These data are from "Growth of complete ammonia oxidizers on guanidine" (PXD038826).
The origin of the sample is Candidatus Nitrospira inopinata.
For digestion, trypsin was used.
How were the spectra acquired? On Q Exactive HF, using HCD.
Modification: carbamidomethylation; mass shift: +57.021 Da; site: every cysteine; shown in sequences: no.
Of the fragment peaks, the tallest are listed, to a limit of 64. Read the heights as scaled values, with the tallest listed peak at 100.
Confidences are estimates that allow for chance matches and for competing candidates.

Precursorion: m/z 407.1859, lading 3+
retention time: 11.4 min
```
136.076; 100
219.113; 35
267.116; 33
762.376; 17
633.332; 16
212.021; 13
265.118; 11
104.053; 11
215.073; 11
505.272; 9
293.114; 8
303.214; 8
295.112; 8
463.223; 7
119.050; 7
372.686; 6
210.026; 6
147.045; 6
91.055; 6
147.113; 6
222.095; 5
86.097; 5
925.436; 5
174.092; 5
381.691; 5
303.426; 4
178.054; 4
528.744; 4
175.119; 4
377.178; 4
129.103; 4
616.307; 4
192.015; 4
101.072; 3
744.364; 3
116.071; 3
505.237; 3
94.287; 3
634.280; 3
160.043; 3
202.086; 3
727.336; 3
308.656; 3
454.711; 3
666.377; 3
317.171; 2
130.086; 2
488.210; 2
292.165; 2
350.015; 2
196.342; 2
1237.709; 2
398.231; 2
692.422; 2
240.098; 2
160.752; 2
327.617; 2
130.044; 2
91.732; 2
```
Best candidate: YMYEQSDRK
Chance of being right: 0.99
Elemental formula: C52H78N14O18S | Precursor error: +1.6 ppm | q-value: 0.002 | Protein match: Putative Iron(III) dicitrate transport protein FecA (NITINOP_1884, A0A0S4KUJ1)
Annotated peaks:
m/z 101.072: Imm-Q
m/z 104.053: Imm-M
m/z 129.103: y1-H2O
m/z 130.086: y1-NH3
m/z 136.076: Imm-Y
m/z 147.113: y1
m/z 265.118: int YE-CO
m/z 267.116: a2
m/z 293.114: int YE
m/z 295.112: b2
m/z 303.214: y2
m/z 308.656: y5-NH3 2+
m/z 317.171: y5 2+
m/z 372.686: y6-H2O 2+
m/z 381.691: y6 2+
m/z 454.711: y7-NH3 2+
m/z 463.223: y7 2+
m/z 505.272: y4
m/z 528.744: y8 2+
m/z 616.307: y5-NH3
m/z 633.332: y5
m/z 744.364: y6-H2O
m/z 762.376: y6
m/z 925.436: y7